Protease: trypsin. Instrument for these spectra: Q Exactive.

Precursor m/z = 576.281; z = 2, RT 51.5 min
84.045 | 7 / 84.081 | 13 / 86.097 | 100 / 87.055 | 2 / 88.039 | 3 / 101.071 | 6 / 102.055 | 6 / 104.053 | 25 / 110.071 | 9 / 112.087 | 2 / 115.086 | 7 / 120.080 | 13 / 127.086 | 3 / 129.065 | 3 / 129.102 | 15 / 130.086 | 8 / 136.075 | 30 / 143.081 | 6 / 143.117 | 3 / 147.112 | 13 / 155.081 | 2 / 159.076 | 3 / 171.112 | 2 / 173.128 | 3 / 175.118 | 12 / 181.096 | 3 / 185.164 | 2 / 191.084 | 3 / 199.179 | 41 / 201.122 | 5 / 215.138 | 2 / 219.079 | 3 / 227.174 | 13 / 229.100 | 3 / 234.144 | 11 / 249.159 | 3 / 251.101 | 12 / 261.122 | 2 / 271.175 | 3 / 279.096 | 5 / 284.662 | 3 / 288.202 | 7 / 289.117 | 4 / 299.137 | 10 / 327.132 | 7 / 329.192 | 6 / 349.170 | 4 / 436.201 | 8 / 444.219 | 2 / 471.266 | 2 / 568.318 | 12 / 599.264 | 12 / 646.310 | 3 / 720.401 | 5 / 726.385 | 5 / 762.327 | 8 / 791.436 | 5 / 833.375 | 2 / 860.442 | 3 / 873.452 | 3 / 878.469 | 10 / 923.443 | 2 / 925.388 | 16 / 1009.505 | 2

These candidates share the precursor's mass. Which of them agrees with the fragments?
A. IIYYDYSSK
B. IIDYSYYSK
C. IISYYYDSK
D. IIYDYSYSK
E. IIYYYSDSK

E, peptide IIYYYSDSK.

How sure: high, 90%
Fragment matches: {"y1": 147.112, "y2": 234.144, "y3": 349.170, "y4": 436.201, "y5": 599.264, "y6": 762.327, "y7": 925.388, "b2": 227.174, "y1-H2O": 129.102, "y1-NH3": 130.086, "a2": 199.179, "int YS": 251.101, "int YY-CO": 299.137, "int YY": 327.132, "immonium K-NH3": 84.081, "immonium L/I": 86.097, "immonium D": 88.039, "immonium Y": 136.075}
Probable co-eluting peptide: AAMSAGQQFIK, charge 2, m/z 576.30; its peaks: b2 143.081, y6 720.401, y7 791.436, y8 878.469, y9 1009.505